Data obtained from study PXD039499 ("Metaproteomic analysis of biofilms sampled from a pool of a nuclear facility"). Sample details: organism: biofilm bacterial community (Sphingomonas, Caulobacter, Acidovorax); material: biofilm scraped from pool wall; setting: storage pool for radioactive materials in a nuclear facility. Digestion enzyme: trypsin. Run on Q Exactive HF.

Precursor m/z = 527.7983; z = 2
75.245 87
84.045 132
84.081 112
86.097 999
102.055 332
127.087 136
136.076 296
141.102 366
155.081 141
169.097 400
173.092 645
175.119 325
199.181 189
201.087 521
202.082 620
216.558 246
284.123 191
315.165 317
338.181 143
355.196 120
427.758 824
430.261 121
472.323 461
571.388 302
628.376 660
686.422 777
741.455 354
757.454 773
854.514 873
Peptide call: AEPADVALLR - firm, 99%
Elemental formula: C46H79N13O15
Theoretical neutral mass: 1053.5819 Da
Precursor error: +0.2 ppm
Explained intensity: 69%
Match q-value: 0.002
Measured neutral mass: 1053.582 Da
Order not fixed by the main ion series: A1-E2, A7-L9
Fragment assignments: 175.119: y(1); 472.323: y(4); 571.388: y(5); 686.422: y(6); 757.454: y(7); 854.514: y(8); 427.758: y(8)++; 201.087: b(2); 173.092: a(2); 141.102: internal-PA-CO; 169.097: internal-PA; 284.123: internal-PAD; 84.045: imm. E-H2O; 86.097: imm. L/I; 102.055: imm. E